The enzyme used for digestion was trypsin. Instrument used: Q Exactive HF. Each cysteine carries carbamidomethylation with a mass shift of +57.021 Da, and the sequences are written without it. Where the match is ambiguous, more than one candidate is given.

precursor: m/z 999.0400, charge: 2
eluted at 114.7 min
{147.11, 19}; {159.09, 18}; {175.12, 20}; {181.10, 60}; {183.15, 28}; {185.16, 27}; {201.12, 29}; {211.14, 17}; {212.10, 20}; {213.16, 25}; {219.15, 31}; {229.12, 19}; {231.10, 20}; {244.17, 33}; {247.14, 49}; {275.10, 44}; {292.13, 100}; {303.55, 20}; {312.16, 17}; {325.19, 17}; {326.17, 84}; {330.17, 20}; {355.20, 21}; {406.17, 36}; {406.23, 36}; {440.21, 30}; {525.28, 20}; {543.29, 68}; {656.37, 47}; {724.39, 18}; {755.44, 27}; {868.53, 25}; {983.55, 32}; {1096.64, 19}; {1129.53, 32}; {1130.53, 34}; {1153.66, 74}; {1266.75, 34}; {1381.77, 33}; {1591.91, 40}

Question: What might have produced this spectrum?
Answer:
* YQNPLDLGIDIVLHSATK (confidence 99%)

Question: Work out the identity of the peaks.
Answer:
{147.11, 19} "y1"; {159.09, 18} "unknown"; {175.12, 20} "unknown"; {181.10, 60} "unknown"; {183.15, 28} "internal PL-CO"; {185.16, 27} "internal IV-CO"; {201.12, 29} "internal LD-CO"; {211.14, 17} "internal PL"; {212.10, 20} "internal NP"; {213.16, 25} "internal IV"; {219.15, 31} "unknown"; {229.12, 19} "internal LD"; {231.10, 20} "unknown"; {244.17, 33} "unknown"; {247.14, 49} "unknown"; {275.10, 44} "b2-NH3"; {292.13, 100} "b2"; {303.55, 20} "unknown"; {312.16, 17} "unknown"; {325.19, 17} "internal NPL"; {326.17, 84} "internal PLD"; {330.17, 20} "unknown"; {355.20, 21} "unknown"; {406.17, 36} "b3"; {406.23, 36} "y4"; {440.21, 30} "internal NPLD"; {525.28, 20} "y5-H2O"; {543.29, 68} "y5"; {656.37, 47} "y6"; {724.39, 18} "unknown"; {755.44, 27} "y7"; {868.53, 25} "y8"; {983.55, 32} "y9"; {1096.64, 19} "y10"; {1129.53, 32} "unknown"; {1130.53, 34} "unknown"; {1153.66, 74} "y11"; {1266.75, 34} "y12"; {1381.77, 33} "y13"; {1591.91, 40} "y15"

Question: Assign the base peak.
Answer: At m/z 292.13: b2, corresponding to the first 2 residues (YQ), charge 1+.

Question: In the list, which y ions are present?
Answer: y1, y4, y5, y6, y7, y8, y9, y10, y11, y12, y13 and y15.